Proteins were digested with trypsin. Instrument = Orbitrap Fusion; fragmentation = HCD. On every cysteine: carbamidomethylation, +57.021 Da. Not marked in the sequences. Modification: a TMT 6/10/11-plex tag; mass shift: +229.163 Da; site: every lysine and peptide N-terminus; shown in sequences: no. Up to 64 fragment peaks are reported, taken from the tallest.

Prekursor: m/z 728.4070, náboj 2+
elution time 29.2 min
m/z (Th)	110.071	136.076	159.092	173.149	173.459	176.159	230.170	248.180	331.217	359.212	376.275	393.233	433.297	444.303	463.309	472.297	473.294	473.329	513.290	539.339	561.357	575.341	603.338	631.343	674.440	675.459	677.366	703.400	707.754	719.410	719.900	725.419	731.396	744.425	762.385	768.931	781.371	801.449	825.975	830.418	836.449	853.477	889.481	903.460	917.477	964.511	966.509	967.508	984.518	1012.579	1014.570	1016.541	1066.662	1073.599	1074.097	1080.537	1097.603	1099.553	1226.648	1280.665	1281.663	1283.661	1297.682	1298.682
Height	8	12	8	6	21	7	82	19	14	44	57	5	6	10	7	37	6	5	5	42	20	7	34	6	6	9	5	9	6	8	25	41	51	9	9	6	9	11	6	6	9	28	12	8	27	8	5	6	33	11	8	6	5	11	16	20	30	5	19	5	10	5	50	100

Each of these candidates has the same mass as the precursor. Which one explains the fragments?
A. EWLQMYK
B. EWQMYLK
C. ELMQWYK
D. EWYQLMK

C, peptide ELMQWYK.

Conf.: 0.99
Assignments: intact tag (230.170); y(1)+ (376.275); b(4)+ (731.396); b(1)+ (359.212); y(2)+ (539.339); y(3)+ (725.419); b(2)+ (472.297); b(3)+ (603.338); y(5)+ (984.518); y(6)+ (1097.603); y(4)+ (853.477); b(5)+ (917.477); p-NH3++ (719.900); b(6)+ (1080.537); a(1)+ (331.217); a(5)+ (889.481); Y immonium (136.076); a(2)+ (444.303); a(4)+ (703.400); y(4)-NH3+ (836.449); W immonium (159.092); a(3)+ (575.341)